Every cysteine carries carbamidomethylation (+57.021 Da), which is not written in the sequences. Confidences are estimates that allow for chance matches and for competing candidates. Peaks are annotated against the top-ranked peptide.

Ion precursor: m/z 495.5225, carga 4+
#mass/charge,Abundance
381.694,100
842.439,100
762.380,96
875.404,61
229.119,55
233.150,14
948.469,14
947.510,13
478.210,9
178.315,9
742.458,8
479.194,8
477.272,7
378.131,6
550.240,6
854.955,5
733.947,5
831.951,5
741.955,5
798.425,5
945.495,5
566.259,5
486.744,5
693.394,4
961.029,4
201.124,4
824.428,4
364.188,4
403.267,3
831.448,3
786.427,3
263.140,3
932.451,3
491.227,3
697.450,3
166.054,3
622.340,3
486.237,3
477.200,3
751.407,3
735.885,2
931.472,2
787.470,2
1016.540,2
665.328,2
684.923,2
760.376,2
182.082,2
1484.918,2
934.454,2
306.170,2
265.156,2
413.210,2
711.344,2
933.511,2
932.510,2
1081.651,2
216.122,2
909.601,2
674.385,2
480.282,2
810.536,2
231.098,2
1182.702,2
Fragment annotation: {"306.170": "y5²⁺", "480.282": "z4", "622.340": "c16³⁺", "693.394": "c12²⁺", "786.427": "c14²⁺", "831.448": "z14²⁺", "831.951": "z14²⁺+i", "854.955": "c15²⁺", "1016.540": "c9"}
Best candidate: TLSDPETRVKIQDAHRL (very likely)
Modified residues: none
Calculated monoisotopic mass: 1978.0596 Da
Precursor mass error: +0.7 ppm
Share of listed intensity explained: 5%
Bond coverage: 7 of 16
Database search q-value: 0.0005
Species: Homo sapiens
Observed mass: 1978.061 Da
Residues whose order the peaks leave open: T1-S3, D4-V9, K10-Q12

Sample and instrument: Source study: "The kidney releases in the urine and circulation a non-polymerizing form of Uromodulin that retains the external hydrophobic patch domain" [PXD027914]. Sample source (organism): Homo sapiens. Recorded for this sample: method: Orbitrap Fusion Lumos, chymotrypsin digest, EThcD. The digestion used chymotrypsin. MS2 fragmentation method: EThcD.